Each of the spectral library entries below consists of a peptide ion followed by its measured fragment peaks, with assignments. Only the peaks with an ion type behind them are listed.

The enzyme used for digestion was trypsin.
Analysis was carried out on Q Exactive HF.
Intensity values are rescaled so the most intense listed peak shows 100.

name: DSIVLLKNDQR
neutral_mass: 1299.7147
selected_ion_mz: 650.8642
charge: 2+
ions:
  158.092: 7  # y1-NH3+
  175.072: 9  # a2+
  175.119: 34  # y1+
  203.066: 14  # b2+
  286.150: 13  # y2-NH3+
  298.139: 67  # b3-H2O+
  303.177: 100  # y2+
  316.150: 55  # b3+
  358.170: 8  # internal KND
  387.218: 8  # y6++
  415.219: 35  # b4+
  532.245: 17  # y4+
  660.341: 46  # y5+
  773.425: 51  # y6+
  886.509: 68  # y7+
Chance of being right: 99%

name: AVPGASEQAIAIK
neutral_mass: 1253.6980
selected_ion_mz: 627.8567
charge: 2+
ions:
  129.102: 100  # y1-H2O+
  130.087: 34  # y1-NH3+
  143.118: 45  # a2+
  147.113: 46  # y1+
  171.113: 12  # b2+
  216.098: 7  # internal GAS
  226.118: 36  # internal PGA
  260.197: 22  # y2+
  313.186: 11  # internal QAI
  331.234: 29  # y3+
  345.143: 10  # internal SEQ
  416.177: 14  # internal ASEQ
  442.190: 8  # internal PGASE
  444.318: 10  # y4+
  542.806: 9  # y11++
  570.253: 14  # internal PGASEQ
  859.482: 22  # y8+
  930.524: 12  # y9+
  987.545: 59  # y10+
Chance of being right: 99%